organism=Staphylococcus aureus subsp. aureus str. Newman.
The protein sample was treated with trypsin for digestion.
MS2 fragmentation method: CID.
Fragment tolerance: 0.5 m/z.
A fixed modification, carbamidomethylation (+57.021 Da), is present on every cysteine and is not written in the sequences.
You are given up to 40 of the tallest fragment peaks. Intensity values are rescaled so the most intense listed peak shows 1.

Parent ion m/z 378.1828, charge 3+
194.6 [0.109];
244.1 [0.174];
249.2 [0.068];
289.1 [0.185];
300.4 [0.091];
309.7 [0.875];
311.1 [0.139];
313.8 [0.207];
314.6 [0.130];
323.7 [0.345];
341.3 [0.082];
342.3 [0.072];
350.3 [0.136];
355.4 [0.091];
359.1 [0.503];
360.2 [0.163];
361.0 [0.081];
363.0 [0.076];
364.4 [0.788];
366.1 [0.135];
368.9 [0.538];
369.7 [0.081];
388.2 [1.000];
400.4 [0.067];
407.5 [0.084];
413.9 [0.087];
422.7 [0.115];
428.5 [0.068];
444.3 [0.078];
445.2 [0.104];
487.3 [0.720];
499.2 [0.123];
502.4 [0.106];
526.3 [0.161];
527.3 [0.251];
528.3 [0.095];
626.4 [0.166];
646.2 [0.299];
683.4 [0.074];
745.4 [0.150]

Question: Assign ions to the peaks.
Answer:
289.1	y2 +NR
388.2	y3 +V
487.3	y4 +V
244.1	y4++
499.2	b4
646.2	b5 +F
323.7	b5++
745.4	b6 +V
422.7	b7++ +V
364.4	b6-H2O++
413.9	b7-H2O++

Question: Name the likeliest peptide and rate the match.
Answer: CHNSFVVNR 98%

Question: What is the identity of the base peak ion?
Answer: m/z 388.2 is identified as y3, representing the last 3 residues (VNR), charge 1+.

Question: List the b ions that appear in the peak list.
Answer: b4, b5, b6 and b7.